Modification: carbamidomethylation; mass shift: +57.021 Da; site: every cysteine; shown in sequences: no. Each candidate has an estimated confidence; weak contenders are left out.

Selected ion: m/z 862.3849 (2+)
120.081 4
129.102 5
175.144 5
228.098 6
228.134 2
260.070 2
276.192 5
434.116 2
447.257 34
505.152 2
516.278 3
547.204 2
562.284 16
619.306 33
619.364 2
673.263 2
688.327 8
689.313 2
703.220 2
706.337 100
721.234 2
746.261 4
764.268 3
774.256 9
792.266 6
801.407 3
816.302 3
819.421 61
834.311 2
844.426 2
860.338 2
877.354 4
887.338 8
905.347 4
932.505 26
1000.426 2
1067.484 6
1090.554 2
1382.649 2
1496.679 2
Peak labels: -
Call: no peptide assigned

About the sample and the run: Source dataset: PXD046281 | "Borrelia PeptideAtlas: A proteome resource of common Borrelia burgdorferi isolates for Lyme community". The origin of the sample is Borreliella burgdorferi. Experimental condition: run type: fraction series; strain: B31-5A4; extract: total proteome, high pH reversed-phase fractionation; fraction: fraction 5.